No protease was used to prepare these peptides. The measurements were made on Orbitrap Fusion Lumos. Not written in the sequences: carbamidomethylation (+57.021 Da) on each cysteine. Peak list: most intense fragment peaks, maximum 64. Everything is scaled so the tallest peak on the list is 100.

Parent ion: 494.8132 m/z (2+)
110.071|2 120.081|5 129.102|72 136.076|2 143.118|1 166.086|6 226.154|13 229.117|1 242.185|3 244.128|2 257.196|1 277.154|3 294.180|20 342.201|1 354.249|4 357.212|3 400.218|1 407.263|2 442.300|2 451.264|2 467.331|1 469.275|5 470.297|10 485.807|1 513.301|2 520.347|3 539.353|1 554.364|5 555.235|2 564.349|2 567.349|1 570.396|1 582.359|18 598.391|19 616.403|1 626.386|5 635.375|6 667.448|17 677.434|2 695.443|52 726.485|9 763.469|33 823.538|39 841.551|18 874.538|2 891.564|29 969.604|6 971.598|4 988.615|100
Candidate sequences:
#1 PKKDIIKF 0.99
Modified residues: none
Monoisotopic mass: 987.6117 Da
Share of listed intensity explained: 72%
Cleavages seen: 7 of 7
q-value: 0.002
Protein match: Peptidyl-prolyl cis-trans isomerase FKBP3 (FKBP3, Q00688)
Order not fixed by the main ion series: none
Ions assigned: 166.086 [y1], 294.180 [y2], 407.263 [y3], 520.347 [y4], 635.375 [y5], 763.469 [y6], 891.564 [y7], 226.154 [b2], 354.249 [b3], 469.275 [b4], 582.359 [b5], 695.443 [b6], 823.538 [b7], 277.154 [y2-NH3], 874.538 [y7-NH3], 451.264 [b4-H2O], 564.349 [b5-H2O], 677.434 [b6-H2O], 554.364 [a5], 667.448 [a6], 485.807 [precursor-H2O++], 988.615 [precursor], 229.117 [DI internal], 242.185 [IK internal], 244.128 [KD internal], 257.196 [KK internal], 342.201 [DII internal], 357.212 [KDI internal], 470.297 [KDII internal], 120.081 [immonium F]